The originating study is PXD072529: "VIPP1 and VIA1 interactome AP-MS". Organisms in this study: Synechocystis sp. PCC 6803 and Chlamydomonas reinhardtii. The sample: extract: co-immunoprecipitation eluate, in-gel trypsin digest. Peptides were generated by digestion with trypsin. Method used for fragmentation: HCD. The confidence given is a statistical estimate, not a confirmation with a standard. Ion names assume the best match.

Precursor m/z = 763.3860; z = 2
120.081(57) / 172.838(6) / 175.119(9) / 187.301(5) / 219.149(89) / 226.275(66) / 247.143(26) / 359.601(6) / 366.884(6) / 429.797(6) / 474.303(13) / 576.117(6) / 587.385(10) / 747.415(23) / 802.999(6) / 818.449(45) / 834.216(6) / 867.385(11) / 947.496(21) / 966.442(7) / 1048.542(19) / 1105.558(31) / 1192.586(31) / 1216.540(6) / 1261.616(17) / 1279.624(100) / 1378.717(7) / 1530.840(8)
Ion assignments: 175.119: y1 +R, 474.303: y4 +SVL, 587.385: y5 +L, 747.415: y6 +C[Carbamidomethyl], 818.449: y7 +A, 947.496: y8 +E, 1048.542: y9 +T, 1105.558: y10 +G, 1192.586: y11 +S, 1279.624: y12 +S, 247.143: b2 +FV, 1261.616: y12-H2O, 219.149: a2, 120.081: F immonium
Ranking:
1. FVSSGTEAC[Carbamidomethyl]LSVLR (99%)
Modified residues: carbamidomethylation on C9
Chemical formula: C65H108N18O22S
Error: -2.1 ppm
Matched intensity: 77%
Bond coverage: 10 of 13
From protein: Glutamate-1-semialdehyde 2,1-aminomutase, chloroplastic (GSA, Q39566)
Position in protein: 149-162
Species: Chlamydomonas reinhardtii
Neutral mass: 1524.757 Da